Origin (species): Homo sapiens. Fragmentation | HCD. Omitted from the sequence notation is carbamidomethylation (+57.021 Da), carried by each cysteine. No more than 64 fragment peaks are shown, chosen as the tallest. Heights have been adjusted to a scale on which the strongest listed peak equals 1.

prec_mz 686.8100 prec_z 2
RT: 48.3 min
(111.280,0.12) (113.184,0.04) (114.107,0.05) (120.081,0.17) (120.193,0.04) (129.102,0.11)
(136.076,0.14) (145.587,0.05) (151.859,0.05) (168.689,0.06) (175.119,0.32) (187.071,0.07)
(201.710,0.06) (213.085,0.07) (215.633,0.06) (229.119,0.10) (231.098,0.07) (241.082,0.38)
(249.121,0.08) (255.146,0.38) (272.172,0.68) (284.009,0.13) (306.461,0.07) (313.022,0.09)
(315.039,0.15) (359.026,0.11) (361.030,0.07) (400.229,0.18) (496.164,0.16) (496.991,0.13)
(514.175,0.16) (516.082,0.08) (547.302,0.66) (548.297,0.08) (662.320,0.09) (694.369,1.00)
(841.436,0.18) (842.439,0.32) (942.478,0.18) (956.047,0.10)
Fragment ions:
  120.081 immonium F
  175.119 y1
  187.071 internal EG
  231.098 a2
  241.082 b2-H2O
  249.121 internal TF
  255.146 y2-NH3
  272.172 y2
  400.229 y3
  514.175 b5-H2O
  547.302 y4
  694.369 y5
  841.436 y6
  942.478 y7
Best match: EEGDTFFFQPR
How sure: confident
Modified residues: none
Elemental formula: C63H85N15O20
Error: -3.0 ppm
From protein: Splicing factor 3B subunit 3 (SF3B3, Q15393)
Location: 380-390
Species: Homo sapiens
Precursor neutral mass: 1371.605 Da